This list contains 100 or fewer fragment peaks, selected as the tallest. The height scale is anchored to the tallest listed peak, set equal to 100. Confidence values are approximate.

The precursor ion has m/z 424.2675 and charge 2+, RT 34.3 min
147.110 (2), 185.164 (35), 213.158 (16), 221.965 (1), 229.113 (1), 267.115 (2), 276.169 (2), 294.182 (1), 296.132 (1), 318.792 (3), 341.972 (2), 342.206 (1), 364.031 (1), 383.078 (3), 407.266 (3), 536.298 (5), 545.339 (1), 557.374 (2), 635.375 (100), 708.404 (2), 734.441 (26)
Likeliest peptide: IVVELFK
Confidence: 0.99
Could also be: n/a
Formula: C42H70N8O10 | Calculated monoisotopic mass: 846.5215 Da | Mass error: -1.2 ppm | Intensity explained: 89% | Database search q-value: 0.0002 | Protein: peptidylprolyl isomerase (CEY00_Acc31023, A0A2R6PAF8) | Taxon: Actinidia chinensis | Measured neutral mass: 846.520 Da
What each peak is: y1+ = 147.110, a2+ = 185.164, b2+ = 213.158, y2-H2O+ = 276.169, y2+ = 294.182, y3+ = 407.266, y4+ = 536.298, y5+ = 635.375, y6+ = 734.441

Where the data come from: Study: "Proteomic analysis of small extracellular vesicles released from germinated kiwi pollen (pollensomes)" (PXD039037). Sample organism: Actinidia chinensis. Sample conditions: material: extracellular vesicles from pollen; treatment: germinated pollen; medium: germination medium (10% sucrose, boric acid, calcium nitrate). Proteolysis: trypsin. Instrument of acquisition: TripleTOF 6600.